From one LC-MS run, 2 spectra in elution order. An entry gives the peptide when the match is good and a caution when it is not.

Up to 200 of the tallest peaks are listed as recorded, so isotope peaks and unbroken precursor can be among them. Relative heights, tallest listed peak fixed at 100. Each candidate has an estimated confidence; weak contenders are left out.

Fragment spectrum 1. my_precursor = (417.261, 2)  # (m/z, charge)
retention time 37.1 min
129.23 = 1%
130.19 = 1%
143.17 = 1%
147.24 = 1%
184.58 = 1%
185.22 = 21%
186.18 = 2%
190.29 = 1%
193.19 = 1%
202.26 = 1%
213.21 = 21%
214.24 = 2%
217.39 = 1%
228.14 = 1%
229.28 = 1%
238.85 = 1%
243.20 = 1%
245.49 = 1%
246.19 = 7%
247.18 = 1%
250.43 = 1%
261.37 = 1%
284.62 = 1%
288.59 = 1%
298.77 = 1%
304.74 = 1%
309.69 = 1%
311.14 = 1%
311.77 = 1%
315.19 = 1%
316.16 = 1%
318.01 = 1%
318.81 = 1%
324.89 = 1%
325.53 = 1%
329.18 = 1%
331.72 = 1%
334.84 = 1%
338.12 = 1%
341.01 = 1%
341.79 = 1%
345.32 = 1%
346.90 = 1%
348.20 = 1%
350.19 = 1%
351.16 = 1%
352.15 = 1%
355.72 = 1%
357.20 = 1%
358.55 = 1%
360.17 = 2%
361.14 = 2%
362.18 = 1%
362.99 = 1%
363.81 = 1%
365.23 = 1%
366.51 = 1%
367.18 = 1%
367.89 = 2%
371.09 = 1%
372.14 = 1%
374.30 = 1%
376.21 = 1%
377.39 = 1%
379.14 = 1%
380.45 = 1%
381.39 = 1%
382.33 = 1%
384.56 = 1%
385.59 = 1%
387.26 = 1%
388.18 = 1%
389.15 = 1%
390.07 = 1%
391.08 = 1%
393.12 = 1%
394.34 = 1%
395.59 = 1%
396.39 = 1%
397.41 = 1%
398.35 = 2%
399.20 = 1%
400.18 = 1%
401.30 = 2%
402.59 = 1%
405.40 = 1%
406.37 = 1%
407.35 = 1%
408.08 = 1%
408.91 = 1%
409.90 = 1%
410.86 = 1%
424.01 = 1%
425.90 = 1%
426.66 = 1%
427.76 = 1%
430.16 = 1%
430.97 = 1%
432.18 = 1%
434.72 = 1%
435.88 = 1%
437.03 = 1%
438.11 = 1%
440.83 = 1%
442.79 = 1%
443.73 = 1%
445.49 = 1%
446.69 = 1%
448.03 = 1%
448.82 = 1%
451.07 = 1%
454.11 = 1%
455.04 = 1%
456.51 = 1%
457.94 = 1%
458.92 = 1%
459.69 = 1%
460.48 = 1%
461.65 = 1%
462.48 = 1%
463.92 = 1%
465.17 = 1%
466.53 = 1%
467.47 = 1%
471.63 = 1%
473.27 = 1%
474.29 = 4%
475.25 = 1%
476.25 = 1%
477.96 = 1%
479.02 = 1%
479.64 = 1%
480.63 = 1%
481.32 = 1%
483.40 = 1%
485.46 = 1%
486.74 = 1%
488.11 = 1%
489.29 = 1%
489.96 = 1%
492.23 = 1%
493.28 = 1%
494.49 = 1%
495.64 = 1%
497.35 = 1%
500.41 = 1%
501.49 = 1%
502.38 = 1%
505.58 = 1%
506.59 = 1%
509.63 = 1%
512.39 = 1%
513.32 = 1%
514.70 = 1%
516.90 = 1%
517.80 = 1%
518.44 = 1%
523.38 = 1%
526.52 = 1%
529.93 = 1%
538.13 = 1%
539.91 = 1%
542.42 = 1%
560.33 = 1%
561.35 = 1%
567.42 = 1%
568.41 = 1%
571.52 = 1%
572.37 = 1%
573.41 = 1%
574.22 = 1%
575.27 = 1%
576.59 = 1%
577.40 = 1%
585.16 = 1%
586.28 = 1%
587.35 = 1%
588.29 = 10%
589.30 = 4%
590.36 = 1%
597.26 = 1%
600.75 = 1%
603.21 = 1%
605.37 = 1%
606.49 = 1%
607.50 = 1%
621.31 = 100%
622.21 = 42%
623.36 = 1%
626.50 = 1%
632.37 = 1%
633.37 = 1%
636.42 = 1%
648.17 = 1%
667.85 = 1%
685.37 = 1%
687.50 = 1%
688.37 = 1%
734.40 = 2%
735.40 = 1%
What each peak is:
- 246.19: y2 +VK
- 474.29: y4 +LD
- 621.31: y5 +F
- 734.40: y6 +I
- 213.21: b2 +VI
- 588.29: b5 +FLD
- 185.22: a2
- 475.25: y4 isotope
- 589.30: b5 isotope
- 622.21: y5 isotope
- 735.40: y6 isotope
Plausible peptides:
1. VIFLDVK (confident)

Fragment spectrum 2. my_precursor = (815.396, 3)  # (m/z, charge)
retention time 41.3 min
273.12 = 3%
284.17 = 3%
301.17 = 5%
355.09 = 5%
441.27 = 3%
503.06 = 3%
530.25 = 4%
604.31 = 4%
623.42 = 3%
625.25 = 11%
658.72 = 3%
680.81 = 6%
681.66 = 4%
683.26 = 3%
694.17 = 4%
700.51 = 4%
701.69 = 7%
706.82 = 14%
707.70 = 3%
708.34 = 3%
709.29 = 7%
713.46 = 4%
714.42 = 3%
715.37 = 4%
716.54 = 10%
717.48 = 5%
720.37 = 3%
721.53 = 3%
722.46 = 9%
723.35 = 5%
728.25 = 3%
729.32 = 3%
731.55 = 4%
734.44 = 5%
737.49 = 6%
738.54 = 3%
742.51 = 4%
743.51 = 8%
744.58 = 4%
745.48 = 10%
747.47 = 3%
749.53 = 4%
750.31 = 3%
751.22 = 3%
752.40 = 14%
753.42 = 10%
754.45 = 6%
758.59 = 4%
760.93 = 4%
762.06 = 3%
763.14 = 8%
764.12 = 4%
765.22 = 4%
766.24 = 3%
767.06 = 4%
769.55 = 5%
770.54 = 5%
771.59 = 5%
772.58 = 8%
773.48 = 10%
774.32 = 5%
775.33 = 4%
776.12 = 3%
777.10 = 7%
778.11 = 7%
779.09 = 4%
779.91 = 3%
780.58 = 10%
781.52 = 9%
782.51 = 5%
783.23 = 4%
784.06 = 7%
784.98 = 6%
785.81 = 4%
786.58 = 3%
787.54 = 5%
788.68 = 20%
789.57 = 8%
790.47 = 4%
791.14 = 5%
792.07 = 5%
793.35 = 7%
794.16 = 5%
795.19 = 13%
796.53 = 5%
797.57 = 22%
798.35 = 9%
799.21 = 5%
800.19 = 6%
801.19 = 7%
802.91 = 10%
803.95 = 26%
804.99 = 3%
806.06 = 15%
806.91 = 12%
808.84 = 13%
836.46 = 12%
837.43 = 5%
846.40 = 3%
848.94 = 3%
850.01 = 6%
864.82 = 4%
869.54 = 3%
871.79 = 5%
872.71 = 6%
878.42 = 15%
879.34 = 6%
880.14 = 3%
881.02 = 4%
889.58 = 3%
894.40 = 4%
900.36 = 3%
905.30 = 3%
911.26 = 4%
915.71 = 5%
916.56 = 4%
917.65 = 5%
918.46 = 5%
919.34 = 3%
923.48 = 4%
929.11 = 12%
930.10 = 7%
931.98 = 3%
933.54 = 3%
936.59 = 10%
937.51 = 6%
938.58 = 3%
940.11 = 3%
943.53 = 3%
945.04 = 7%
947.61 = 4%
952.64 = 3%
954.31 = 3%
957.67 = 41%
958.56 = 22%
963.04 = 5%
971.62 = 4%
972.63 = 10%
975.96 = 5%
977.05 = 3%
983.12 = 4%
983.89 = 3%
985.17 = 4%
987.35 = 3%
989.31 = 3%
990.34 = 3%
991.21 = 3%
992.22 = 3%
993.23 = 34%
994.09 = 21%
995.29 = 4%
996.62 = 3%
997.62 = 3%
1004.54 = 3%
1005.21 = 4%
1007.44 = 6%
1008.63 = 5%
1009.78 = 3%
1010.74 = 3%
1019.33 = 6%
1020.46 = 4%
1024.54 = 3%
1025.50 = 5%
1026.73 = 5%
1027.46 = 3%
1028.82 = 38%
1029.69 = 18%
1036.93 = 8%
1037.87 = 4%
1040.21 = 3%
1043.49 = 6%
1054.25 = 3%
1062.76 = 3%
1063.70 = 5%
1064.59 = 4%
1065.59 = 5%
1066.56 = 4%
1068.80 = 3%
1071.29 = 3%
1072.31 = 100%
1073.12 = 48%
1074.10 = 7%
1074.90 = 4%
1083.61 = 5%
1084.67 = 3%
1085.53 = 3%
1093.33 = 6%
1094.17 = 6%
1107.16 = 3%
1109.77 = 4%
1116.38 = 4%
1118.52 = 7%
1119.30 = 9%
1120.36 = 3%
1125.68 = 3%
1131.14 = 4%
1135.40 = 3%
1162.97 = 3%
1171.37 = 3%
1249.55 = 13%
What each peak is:
- 716.54: y6
- 957.67: y17++
- 993.23: y18++ +A
- 1028.82: y19++ +A
- 1072.31: y20++ +S
- 301.17: b2 +NW
- 530.25: b5 +SAA
- 773.48: b8 +GN(deam)A
- 836.46: y14++ or y7-NH3
- 717.48: y6 isotope
- 774.32: b8 isotope
Plausible peptides:
1. NWSAAGN(deam)AFC(cam)QAAQLHLQLQSK (doubtful)
2. N(deam)WSAAGNAFC(cam)QAAQLHLQLQSK (doubtful)
3. NWSAAGNAFC(cam)QAAQLHLQLQ(deam)SK (doubtful)
4. NWSAAGNAFC(cam)Q(deam)AAQLHLQLQSK (doubtful)
The doubt is over which residue is modified.

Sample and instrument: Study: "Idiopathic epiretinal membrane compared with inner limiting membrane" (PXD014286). The sample comes from Homo sapiens. Membranes lysed in SDC/DTT/TEAB, filter-aided digestion with trypsin, SDC removed by ethyl acetate extraction; label-free nLC-MS/MS on Orbitrap Fusion with 50 cm C18 column, 60 min gradient, ion-trap CID MS2. Experimental condition: material: epiretinal membrane; clinical group: idiopathic epiretinal membrane. The protease used was trypsin. MS instrument: Orbitrap Fusion | fragmentation: CID. Fragment masses are of low resolution, good to about 0.5 m/z.